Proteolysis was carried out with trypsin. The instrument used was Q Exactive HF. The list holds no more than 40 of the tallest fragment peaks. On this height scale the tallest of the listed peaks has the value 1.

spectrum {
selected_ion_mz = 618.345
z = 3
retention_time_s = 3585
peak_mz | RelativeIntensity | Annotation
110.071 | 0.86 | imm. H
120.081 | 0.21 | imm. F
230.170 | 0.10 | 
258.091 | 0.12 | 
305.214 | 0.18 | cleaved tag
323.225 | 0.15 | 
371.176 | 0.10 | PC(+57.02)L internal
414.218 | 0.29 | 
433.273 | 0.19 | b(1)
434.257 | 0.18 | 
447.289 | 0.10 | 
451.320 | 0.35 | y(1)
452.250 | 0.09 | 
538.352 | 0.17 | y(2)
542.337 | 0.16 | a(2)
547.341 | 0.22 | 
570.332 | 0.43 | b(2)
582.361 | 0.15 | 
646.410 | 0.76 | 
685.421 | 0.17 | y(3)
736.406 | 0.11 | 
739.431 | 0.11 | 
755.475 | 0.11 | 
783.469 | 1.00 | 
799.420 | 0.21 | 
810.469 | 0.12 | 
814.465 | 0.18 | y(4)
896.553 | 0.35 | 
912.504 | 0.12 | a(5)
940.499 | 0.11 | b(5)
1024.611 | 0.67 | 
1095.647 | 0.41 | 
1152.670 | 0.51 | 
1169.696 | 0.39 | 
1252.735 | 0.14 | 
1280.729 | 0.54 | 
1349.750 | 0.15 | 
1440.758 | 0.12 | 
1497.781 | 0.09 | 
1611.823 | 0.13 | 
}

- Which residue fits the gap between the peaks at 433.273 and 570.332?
  The difference is 137.059, which corresponds to histidine (H), residue mass 137.059.

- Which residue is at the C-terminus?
  Lysine [K].

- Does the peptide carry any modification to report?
  Yes, this peptide has a TMTpro tag on the N-terminus, carbamidomethylation on C4 and a TMTpro tag on K10.

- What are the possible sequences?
  (+304.21)-QHPC(+57.02)LVEFSK(+304.21)
Confidence: 99%
Other possibilities: none in contention

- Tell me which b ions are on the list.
  b1, b2 and b5.